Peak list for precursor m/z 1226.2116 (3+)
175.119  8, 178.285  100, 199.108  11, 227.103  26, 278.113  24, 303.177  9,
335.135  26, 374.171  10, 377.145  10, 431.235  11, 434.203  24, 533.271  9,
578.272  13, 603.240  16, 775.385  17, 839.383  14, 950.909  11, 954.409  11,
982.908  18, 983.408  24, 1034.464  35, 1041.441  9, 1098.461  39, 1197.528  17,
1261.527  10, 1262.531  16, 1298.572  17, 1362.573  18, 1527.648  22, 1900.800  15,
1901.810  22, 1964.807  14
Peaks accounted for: y1 +R (175.119) | y2 +Q (303.177) | y3 +Q (431.235) | y4 +M(+15.99) (578.272) | y6 +NF (839.383) | y7 +D (954.409) | y8 +S (1041.441) | y9 +G (1098.461) | y10 +Y (1261.527) | y11 +T (1362.573) | y17 (1964.807) | y17++ (982.908) | b2 +NY (278.113) | b3 +G (335.135) | b4 +V (434.203) | b5 +V (533.271) | y6-CH4SO (775.385) | y9-CH4SO (1034.464) | y10-CH4SO (1197.528) | y11-CH4SO (1298.572) | y14-CH4SO (1527.648) | y17-CH4SO (1900.800) | y17-CH4SO++ (950.909) | internal PE-CO (199.108) | internal PE (227.103) | internal PEF (374.171) | internal DNF (377.145) | internal PEFGGD (603.240) | y17++ iso1 (983.408) | y17-CH4SO iso1 (1901.810)
Possible sequences:
1. NYGVVYDVTSWTDVLPEFGGDTYGSDNFM(+15.99)QQR 90%
Molecular formula: C163H230N40O56S | Mass error: +0.8 ppm | Cleavages seen: 15 of 31 | Protein match: Outer membrane porin C (ompC, Q8XE41) | Protein positions: 114-145 | Organism: Escherichia coli | Residues whose order the peaks leave open: N1-Y2, Y6-L15, P16-D21, N27-F28

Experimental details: Source species: Escherichia coli. Anti-FLAG pulldown with TEV elution; sulfo-SDA crosslinking (50-1000 µM) with UV stimulation at 365 nm; LysC/trypsin digestion; Superdex peptide SEC fractionation; nanoLC on 50 cm EASY-Spray C18; Orbitrap Fusion Lumos DDA with HCD; xiSEARCH. Sample conditions: run type: fraction series; strain: K12; material: affinity pull-down eluate from cell lysate; genotype: SPA-tagged nusG; treatment: anti-FLAG pull-down, bait NusG; extract: sulfo-SDA crosslinked tryptic peptides, peptide size exclusion fraction; fraction: SEC fraction 06. Digestion was done with trypsin. What were the spectra measured on? Orbitrap Fusion Lumos.